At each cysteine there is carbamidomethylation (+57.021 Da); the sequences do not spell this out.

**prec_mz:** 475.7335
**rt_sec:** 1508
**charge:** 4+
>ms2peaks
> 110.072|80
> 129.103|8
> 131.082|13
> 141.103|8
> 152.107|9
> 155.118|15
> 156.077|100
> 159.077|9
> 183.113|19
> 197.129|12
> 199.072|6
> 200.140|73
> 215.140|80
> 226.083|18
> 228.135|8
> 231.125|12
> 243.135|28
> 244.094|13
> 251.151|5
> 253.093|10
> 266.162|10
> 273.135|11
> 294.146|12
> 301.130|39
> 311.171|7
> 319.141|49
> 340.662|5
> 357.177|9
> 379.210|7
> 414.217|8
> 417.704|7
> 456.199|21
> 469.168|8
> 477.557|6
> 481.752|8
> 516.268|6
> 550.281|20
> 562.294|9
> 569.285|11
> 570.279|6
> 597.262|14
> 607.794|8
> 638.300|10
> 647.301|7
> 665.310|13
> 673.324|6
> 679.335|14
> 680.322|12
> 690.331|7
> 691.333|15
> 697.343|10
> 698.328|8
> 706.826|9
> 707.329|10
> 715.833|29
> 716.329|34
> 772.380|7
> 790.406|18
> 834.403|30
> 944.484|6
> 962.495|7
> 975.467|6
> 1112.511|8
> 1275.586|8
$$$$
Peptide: LENITDDHKHQIHYH (0.99)
Backbone bonds with an ion: 13 of 14; Source protein: Interferon-induced protein with tetratricopeptide repeats 5 (IFIT5, Q13325); Observed mass: 1898.905 Da
Ion assignments: 110.072 is imm(H) | 156.077 is y1 | 200.140 is NI-CO internal | 215.140 is a2 | 226.083 is EN-H2O internal | 228.135 is NI internal | 243.135 is b2 | 244.094 is EN internal | 251.151 is IH internal | 253.093 is DH internal | 266.162 is HK internal | 301.130 is y2-H2O | 319.141 is y2 | 340.662 is y5-NH3^2+ | 357.177 is b3 | 379.210 is HQI internal | 414.217 is IHY internal | 417.704 is y6^2+ | 456.199 is y3 | 469.168 is TDDH internal | 477.557 is y11^3+ | 481.752 is y7^2+ | 516.268 is HQIH internal | 550.281 is y8^2+ | 569.285 is y4 | 607.794 is y9^2+ | 665.310 is y10^2+ | 680.322 is y5-NH3 | 697.343 is y5 | 706.826 is y11-H2O^2+ | 707.329 is y11-H2O^2+ 13C | 715.833 is y11^2+ | 716.329 is y11^2+ 13C | 772.380 is y12^2+ | 834.403 is y6 | 962.495 is y7

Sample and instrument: Derived from Homo sapiens. Fragmented by HCD.